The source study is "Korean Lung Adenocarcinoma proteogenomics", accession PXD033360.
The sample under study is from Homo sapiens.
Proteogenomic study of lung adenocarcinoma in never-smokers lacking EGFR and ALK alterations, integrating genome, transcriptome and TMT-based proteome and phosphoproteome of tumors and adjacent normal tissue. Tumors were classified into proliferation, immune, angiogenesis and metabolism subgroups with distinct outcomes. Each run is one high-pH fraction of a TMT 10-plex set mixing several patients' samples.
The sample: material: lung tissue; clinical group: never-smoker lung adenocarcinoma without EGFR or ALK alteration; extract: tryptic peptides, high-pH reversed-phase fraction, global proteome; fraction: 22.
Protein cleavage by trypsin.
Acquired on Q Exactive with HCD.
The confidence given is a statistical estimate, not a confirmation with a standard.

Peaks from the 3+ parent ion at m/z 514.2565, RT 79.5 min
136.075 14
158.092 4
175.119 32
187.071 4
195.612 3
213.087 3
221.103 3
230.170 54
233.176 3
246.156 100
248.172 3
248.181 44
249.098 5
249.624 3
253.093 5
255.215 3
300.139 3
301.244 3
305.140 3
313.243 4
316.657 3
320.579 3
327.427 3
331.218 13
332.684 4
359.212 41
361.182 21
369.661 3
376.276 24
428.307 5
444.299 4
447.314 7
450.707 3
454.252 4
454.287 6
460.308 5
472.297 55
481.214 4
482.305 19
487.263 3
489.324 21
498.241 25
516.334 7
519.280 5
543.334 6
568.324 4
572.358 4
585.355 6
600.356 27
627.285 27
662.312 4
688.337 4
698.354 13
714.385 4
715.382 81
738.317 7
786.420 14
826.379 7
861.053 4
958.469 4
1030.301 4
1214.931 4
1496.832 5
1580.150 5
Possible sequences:
#1 (+229.16)-ELQDAQEHDAR	near certain
Calculated monoisotopic mass: 1539.7480 Da; Precursor mass error: -0.2 ppm; Intensity explained: 68%; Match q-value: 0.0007; From protein: Tyrosine-protein phosphatase non-receptor type 23 (PTPN23, Q9H3S7); Observed mass: 1539.748 Da
Annotation: 175.119 is y(1), 246.156 is y(2), 361.182 is y(3), 498.241 is y(4), 249.624 is y(4)^2, 627.285 is y(5), 826.379 is y(7), 359.212 is b(1), 472.297 is b(2), 600.356 is b(3), 715.382 is b(4), 786.420 is b(5), 158.092 is y(1)-NH3, 481.214 is y(4)-NH3, 305.140 is y(5)-H2O^2, 738.317 is y(6)-NH3, 369.661 is y(6)-NH3^2, 454.287 is b(2)-H2O, 698.354 is b(4)-NH3, 331.218 is a(1), 444.299 is a(2), 572.358 is a(3), 187.071 is int DA, 253.093 is int HD, 230.170 is cleaved tag